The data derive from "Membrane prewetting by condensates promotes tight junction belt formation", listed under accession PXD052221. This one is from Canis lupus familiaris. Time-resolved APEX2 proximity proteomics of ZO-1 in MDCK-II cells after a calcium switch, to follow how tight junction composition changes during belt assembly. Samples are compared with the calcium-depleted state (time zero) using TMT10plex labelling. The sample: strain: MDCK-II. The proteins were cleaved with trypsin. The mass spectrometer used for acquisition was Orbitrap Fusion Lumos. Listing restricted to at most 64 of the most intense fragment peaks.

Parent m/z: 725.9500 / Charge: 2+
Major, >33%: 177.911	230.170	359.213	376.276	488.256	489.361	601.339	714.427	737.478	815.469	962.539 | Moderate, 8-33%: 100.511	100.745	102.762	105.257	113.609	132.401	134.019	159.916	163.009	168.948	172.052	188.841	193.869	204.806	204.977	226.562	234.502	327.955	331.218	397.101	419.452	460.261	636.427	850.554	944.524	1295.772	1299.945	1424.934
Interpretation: (tmt)-EEILTFIK(tmt) - 99%
Modifications: a TMT 6/10/11-plex tag on the N-terminus and a TMT 6/10/11-plex tag on K8 | Elemental formula: C63[13C]8H117N11[15N]2O18 | Calculated mass: 1449.8849 Da | Error: +0.4 ppm | Neutral mass: 1449.885 Da | Order taken from the database: none
Assigned peaks: {"230.170": "tag ion", "331.218": "a1", "359.213": "b1", "376.276": "y1", "460.261": "a2", "488.256": "b2", "489.361": "y2", "601.339": "b3", "636.427": "y3", "714.427": "b4", "737.478": "y4", "815.469": "b5", "850.554": "y5", "944.524": "b6-H2O", "962.539": "b6"}